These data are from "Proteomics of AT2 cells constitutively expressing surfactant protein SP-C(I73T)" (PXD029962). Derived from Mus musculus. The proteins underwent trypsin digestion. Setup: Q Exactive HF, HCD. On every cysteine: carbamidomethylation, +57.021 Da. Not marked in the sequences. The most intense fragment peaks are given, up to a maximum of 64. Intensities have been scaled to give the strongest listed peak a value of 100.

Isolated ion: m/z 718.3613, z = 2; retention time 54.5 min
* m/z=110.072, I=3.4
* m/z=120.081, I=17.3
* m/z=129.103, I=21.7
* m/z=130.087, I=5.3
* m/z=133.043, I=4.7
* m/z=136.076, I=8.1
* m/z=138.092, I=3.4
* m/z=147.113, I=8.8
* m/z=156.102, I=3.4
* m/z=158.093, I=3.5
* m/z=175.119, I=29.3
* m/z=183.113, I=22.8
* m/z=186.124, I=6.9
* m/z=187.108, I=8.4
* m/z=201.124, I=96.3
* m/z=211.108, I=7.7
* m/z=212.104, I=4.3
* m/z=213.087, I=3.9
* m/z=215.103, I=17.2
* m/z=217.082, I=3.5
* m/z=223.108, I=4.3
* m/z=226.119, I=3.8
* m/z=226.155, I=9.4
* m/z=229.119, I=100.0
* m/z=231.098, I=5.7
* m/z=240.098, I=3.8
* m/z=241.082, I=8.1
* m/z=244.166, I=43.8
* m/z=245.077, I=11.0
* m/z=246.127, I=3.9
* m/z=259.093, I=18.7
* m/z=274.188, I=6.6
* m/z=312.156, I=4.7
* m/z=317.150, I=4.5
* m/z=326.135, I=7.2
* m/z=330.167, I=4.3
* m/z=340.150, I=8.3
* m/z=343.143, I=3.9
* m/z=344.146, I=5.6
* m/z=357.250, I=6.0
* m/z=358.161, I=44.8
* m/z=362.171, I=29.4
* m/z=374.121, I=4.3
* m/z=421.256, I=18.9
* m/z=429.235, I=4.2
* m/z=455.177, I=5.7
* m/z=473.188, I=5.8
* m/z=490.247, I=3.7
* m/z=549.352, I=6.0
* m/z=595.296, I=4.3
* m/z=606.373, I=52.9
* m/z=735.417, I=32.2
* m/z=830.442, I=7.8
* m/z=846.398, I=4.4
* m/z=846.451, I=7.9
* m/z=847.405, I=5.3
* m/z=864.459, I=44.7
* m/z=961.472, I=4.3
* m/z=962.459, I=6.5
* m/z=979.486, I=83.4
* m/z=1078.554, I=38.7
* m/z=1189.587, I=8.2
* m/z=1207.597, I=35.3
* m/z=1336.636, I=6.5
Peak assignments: 175.119 is y(1) | 274.188 is y(2) | 421.256 is y(3) | 549.352 is y(4) | 606.373 is y(5) | 735.417 is y(6) | 864.459 is y(7) | 979.486 is y(8) | 490.247 is y(8)++ | 1078.554 is y(9) | 1207.597 is y(10) | 1336.636 is y(11) | 229.119 is b(2) | 358.161 is b(3) | 158.093 is y(1)-NH3 | 846.451 is y(7)-H2O | 961.472 is y(8)-H2O | 962.459 is y(8)-NH3 | 1189.587 is y(10)-H2O | 595.296 is y(10)-H2O++ | 211.108 is b(2)-H2O | 340.150 is b(3)-H2O | 201.124 is a(2) | 330.167 is a(3) | 186.124 is int(GK) | 187.108 is int(VD-CO) | 215.103 is int(VD) | 217.082 is int(DE-CO) | 231.098 is int(EE-CO) | 241.082 is int(EE-H2O) | 245.077 is int(DE) | 259.093 is int(EE) | 326.135 is int(EVD-H2O) | 344.146 is int(EVD) | 374.121 is int(DEE) | 473.188 is int(EEVD) | 120.081 is Imm-F
Possible identities:
#1 VEEVDEEGKFVR	near certain, 99%
Modifications: none
Molecular formula: C62H98N16O23
Calculated monoisotopic mass: 1434.6991 Da
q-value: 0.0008
Source protein: Prelamin-A/C (Lmna, P48678)
Species: Mus musculus
Observed mass: 1434.708 Da
Peptide ends: one end was not made by the enzyme
Residues the ladder does not order: none